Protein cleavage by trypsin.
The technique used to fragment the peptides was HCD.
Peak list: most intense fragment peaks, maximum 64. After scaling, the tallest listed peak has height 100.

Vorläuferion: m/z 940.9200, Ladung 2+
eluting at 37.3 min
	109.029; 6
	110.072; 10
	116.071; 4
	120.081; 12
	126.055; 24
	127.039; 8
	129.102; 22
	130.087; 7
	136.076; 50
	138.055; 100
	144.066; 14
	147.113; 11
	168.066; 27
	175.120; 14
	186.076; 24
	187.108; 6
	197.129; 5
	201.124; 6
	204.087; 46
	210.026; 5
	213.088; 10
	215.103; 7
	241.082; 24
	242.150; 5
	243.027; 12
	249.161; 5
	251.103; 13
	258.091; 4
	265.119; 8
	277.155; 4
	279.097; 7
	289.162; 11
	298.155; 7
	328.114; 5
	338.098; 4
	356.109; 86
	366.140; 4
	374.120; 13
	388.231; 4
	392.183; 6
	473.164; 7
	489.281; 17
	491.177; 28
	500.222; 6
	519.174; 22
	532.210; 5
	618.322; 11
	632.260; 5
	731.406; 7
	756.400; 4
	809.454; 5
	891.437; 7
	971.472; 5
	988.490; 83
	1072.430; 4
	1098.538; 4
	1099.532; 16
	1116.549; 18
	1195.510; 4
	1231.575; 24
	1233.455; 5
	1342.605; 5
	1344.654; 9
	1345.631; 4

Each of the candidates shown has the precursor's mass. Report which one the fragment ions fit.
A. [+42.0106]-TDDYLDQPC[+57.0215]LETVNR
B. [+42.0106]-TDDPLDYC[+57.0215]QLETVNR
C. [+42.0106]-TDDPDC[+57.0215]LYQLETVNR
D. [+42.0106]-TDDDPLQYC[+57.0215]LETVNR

Answer: A ([+42.0106]-TDDYLDQPC[+57.0215]LETVNR). Matched b and y ions: 13 for A, 8 for B, 8 for C and 9 for D.

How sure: very strong
Explained peaks:
| m/z | ion |
|---|---|
| 356.109 | b_3-H2O |
| 988.490 | y_8 |
| 136.076 | imm Y |
| 1231.575 | y_10 |
| 241.082 | b_2-H2O |
| 519.174 | b_4-H2O |
| 1116.549 | y_9 |
| 489.281 | y_4 |
| 1099.532 | y_9-NH3 |
| 175.120 | y_1 |
| 144.066 | b_1 |
| 251.103 | internal DY-CO |
| 374.120 | b_3 |
| 289.162 | y_2 |
| 618.322 | y_5 |
| 1344.654 | y_11 |
| 891.437 | y_7 |
| 279.097 | internal DY |
| 731.406 | y_6 |
| 201.124 | internal TV |
| 392.183 | internal DYL |
| 249.161 | internal YL-CO |
| 971.472 | y_8-NH3 |
| 632.260 | b_5-H2O |
| 277.155 | internal YL |
| 258.091 | internal PC[+57.0215] |
| 116.071 | a_1 |
| 1098.538 | y_9-H2O |
| 388.231 | y_3 |